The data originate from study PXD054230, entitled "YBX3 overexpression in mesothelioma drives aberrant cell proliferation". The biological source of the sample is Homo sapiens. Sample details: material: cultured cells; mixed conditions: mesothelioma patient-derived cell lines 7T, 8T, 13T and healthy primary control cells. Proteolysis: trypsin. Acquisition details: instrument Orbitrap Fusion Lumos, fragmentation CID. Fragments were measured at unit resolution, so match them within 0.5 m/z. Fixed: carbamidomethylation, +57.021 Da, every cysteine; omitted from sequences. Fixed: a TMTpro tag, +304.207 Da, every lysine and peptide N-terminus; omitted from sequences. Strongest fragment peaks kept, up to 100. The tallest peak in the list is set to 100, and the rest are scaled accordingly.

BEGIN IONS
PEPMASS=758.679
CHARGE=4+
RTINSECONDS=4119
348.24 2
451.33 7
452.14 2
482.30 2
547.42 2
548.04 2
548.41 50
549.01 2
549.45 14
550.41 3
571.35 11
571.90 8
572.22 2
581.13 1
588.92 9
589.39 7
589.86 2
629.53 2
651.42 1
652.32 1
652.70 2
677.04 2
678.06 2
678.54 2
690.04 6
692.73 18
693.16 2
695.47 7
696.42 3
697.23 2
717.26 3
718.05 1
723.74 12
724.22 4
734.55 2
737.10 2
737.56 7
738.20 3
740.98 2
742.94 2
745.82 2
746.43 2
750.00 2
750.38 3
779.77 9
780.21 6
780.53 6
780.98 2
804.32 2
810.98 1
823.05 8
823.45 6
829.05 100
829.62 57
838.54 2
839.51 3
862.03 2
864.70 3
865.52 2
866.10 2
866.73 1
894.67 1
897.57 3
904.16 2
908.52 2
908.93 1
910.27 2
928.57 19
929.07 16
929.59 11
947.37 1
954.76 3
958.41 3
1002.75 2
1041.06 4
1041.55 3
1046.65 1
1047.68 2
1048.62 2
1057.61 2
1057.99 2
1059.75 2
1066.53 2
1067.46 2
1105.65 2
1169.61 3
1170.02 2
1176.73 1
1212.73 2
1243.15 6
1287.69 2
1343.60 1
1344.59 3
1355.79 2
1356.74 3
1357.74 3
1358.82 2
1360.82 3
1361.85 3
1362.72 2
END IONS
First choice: GVFTKPIDSSSQPQQQFPK
Assignment confidence: confident
PTMs: only the fixed ones | Elemental formula: C119[13C]21H222N28[15N]6O39 | Monoisotopic mass: 3030.6960 Da | Cleavages seen: 9 of 18 | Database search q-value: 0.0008 | Protein's organism: Homo sapiens | Measured neutral mass: 3030.687 Da
Matched peaks:
548.41,y2
928.57,b12^2
571.35,b5^2
588.92,y7^2
695.47,y3
451.33,y1
823.45,y4
1041.06,b14^2
864.70,b11^2
897.57,y13^2
348.24,y3^2
452.14,y1 M+1